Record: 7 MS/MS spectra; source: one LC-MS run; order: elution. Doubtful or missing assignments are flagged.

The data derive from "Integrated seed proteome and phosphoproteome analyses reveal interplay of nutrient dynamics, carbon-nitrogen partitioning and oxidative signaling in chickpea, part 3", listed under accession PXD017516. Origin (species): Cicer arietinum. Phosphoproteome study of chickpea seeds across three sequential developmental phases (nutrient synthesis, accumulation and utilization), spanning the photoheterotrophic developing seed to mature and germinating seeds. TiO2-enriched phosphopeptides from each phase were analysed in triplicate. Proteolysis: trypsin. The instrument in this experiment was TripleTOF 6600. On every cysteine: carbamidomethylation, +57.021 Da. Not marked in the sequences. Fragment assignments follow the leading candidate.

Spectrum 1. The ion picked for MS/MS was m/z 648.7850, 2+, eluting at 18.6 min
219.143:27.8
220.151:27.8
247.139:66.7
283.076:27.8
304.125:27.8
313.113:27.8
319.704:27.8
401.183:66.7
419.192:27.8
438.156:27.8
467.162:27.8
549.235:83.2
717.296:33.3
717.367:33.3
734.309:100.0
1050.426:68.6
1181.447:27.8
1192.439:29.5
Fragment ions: 549.235 -> y4 | 1050.426 -> y9 | 247.139 -> b2 +VF | 401.183 -> y3-NH3 | 717.296 -> y6-NH3
Peptide: VFNSDGQMENR
ID confidence: 30%

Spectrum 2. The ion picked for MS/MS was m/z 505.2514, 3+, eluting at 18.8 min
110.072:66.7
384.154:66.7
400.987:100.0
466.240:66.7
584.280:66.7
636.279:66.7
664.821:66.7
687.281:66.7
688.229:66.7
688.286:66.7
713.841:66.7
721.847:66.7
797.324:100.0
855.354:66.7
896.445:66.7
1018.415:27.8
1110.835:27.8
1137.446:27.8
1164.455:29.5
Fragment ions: 721.847 -> y12^2 | 687.281 -> b6 | 855.354 -> b8 +PA | 1018.415 -> b9 +Y | 384.154 -> b7-NH3^2 | 110.072 -> immonium H
Peptide: ADDDRNPAYHIVK
ID confidence: 50%

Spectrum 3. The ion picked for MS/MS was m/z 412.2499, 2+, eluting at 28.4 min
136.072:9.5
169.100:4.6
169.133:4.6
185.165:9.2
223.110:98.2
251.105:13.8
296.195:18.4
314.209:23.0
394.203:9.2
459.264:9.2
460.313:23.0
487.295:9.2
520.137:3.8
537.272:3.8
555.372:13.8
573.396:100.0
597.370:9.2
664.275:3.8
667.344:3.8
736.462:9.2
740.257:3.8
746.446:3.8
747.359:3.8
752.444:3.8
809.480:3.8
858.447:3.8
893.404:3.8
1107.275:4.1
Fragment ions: no assignments
Peptide: no confident match

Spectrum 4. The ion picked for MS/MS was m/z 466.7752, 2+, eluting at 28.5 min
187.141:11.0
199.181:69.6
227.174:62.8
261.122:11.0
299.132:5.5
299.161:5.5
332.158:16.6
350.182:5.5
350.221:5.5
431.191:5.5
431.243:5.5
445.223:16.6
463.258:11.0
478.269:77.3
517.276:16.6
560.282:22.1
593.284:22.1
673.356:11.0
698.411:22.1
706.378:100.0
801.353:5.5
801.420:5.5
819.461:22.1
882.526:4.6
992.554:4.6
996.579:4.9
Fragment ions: 478.269 -> y4 | 593.284 -> y5 +D | 706.378 -> y6 +L | 819.461 -> y7 +L | 227.174 -> b2 +LL | 199.181 -> a2 | 261.122 -> PY internal | 332.158 -> PYA internal
Peptide: LLLDPYAK
ID confidence: 85%
Mods: none
Matched intensity: 69%
Residues the ladder does not order: P5-K8

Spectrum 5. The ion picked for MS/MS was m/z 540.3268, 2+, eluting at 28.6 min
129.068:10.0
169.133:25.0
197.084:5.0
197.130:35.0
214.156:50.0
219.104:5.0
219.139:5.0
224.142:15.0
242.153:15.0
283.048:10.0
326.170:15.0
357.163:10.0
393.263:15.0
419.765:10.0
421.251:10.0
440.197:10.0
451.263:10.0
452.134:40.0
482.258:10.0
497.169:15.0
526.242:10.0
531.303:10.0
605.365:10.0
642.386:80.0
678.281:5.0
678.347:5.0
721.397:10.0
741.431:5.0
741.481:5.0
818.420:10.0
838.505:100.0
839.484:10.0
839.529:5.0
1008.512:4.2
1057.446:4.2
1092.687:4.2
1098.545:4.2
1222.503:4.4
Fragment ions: no assignments
Peptide: no peptide assigned

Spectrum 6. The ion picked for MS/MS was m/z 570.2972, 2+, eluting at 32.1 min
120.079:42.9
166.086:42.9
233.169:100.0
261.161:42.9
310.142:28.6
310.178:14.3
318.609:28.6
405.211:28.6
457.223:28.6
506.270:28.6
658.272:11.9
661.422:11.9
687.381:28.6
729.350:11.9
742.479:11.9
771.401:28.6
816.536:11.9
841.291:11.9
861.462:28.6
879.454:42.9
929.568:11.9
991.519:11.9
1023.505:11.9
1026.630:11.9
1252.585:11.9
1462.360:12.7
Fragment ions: no assignments
Peptide: unidentified

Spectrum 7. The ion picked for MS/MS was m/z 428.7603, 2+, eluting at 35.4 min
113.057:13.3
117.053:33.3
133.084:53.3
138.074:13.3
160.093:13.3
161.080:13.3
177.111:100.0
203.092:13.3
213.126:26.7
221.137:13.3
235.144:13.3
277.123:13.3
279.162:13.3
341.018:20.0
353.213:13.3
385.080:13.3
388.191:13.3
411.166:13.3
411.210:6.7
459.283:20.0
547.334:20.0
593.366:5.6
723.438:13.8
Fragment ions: no assignments
Peptide: unassigned